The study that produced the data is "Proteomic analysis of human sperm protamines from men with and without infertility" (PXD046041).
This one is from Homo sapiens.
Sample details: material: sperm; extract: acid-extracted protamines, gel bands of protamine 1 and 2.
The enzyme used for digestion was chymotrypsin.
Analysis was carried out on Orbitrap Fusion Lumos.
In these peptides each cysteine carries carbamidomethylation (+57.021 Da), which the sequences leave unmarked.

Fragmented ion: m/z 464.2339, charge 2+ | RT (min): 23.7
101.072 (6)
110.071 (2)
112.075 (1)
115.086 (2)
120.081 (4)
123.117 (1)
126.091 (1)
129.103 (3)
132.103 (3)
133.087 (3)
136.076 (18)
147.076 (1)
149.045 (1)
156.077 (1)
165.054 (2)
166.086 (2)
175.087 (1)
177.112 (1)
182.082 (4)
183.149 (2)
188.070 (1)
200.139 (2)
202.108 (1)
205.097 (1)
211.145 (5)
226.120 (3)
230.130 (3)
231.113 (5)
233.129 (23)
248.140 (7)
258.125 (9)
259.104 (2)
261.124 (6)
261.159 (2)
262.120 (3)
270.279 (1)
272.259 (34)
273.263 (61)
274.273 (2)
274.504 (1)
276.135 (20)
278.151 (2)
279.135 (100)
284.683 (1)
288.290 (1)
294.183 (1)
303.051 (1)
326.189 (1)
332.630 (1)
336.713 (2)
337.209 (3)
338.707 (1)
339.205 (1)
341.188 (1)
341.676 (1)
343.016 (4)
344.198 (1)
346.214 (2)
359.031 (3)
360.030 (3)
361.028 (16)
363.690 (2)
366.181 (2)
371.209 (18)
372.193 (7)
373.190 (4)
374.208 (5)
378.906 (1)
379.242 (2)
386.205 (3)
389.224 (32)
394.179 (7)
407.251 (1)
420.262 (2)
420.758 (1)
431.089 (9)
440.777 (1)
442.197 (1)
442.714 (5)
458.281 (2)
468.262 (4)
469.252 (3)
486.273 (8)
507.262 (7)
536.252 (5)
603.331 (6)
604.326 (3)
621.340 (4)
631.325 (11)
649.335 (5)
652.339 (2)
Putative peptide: QFLPYPY
Certainty: 0.99
Could also be: none found
Chemical formula: C48H62N8O11
Monoisotopic mass: 926.4538 Da
Matched intensity: 50%
Backbone bonds with an ion: 5 of 6
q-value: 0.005
Organism: Bos taurus
Residues whose order the peaks leave open: Q1-F2
Peak identities:
a1	101.072
F immonium	120.081
Y immonium	136.076
y1	182.082
LP-CO internal	183.149
LP internal	211.145
a2	248.140
b2-H2O	258.125
y2-H2O	261.124
FL internal	261.159
b2	276.135
y2	279.135
b3-H2O	371.209
b3-NH3	372.193
LPY internal	374.208
b3	389.224
y3	442.197
a4	458.281
b4-H2O	468.262
b4	486.273
a5	621.340
b5-H2O	631.325
b5	649.335
y5	652.339